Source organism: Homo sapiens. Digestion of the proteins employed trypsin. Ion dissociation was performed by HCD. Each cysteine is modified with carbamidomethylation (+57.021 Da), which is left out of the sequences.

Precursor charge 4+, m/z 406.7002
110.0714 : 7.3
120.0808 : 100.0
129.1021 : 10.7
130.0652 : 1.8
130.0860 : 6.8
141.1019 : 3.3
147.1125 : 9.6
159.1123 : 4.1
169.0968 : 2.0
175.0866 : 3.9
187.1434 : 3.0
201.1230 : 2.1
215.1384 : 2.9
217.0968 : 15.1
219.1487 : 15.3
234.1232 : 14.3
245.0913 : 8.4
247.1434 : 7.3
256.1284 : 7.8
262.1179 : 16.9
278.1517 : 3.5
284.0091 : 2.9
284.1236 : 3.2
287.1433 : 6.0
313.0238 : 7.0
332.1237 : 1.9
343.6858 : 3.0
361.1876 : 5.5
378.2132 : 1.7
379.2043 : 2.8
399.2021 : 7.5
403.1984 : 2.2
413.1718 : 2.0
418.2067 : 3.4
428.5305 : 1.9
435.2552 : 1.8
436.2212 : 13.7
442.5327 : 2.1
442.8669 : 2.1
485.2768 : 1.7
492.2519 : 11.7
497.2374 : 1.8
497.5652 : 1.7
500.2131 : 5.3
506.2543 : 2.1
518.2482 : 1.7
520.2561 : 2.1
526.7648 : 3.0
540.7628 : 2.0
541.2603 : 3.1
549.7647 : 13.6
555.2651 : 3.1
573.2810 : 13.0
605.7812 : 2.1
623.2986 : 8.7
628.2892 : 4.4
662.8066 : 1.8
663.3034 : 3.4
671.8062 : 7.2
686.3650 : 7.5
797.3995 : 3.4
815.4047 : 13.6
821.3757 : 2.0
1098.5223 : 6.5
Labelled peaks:
110.0714,Imm-H
120.0808,Imm-F
129.1021,y1-H2O
130.0860,y1-NH3
147.1125,y1
219.1487,a2
234.1232,internal-FN-CO
247.1434,b2
262.1179,internal-FN
278.1517,y2
287.1433,y5^2+
343.6858,y6^2+
361.1876,b3
379.2043,y3
399.2021,y7-H2O^2+
418.2067,y4-H2O
436.2212,y4
492.2519,y9-H2O^2+
549.7647,y10-H2O^2+
555.2651,y5-H2O
573.2810,y5
623.2986,b11^2+
686.3650,y6
797.3995,y7-H2O
815.4047,y7
1098.5223,y10-H2O
Interpretation: VFNFDSVELHGTMK 99%
Modified residues: none
Calculated mass: 1622.7763 Da
Precursor mass error: -2.8 ppm
Share of listed intensity explained: 71%
Bonds covered: 9 of 13
Protein: WD repeat-containing protein 20 (WDR20, Q8TBZ3)
Protein positions: 246-259
Species: Homo sapiens